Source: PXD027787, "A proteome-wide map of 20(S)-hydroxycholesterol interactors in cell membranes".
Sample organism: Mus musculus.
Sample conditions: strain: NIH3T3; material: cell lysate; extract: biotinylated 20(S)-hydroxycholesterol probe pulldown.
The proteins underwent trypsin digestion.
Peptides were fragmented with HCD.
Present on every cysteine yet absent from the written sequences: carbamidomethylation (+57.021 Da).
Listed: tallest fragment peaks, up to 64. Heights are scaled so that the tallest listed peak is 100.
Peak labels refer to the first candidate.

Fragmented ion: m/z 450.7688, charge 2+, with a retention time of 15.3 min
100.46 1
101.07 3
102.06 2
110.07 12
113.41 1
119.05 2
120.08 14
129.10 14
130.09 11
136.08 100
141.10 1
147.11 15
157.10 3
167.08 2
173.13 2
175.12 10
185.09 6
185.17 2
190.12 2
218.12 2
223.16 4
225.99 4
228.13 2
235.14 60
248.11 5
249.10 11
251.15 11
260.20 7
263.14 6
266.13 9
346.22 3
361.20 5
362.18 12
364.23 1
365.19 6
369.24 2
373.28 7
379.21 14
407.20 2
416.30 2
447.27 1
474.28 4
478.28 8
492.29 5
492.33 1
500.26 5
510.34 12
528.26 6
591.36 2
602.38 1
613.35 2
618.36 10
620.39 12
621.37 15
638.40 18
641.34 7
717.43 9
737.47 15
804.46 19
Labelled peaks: 147.11 y1 +K | 260.20 y2 +L | 373.28 y3 +L | 510.34 y4 +H | 638.40 y5 +Q | 737.47 y6 +V | 369.24 y6²⁺ | 263.14 b2 +YV | 528.26 b4 +QH | 641.34 b5 +L | 129.10 y1-H2O | 130.09 y1-NH3 | 492.33 y4-H2O | 621.37 y5-NH3 | 235.14 a2 | 500.26 a4 | 613.35 a5 | 223.16 internal HL-CO | 228.13 internal VQ | 251.15 internal HL | 266.13 internal QH | 364.23 internal HLL | 365.19 internal VQH | 379.21 internal QHL | 478.28 internal VQHL | 492.29 internal QHLL | 101.07 immonium Q | 110.07 immonium H | 136.08 immonium Y
Candidate: YVQHLLK
Match probability: 99%
PTMs: none
Molecular formula: C43H69N11O10
Monoisotopic mass: 899.5229 Da
Precursor mass error: +0.2 ppm
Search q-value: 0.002
Source protein: NADPH--cytochrome P450 reductase (Por, P37040)
Position in protein: 604-610
Residues the ladder does not order: none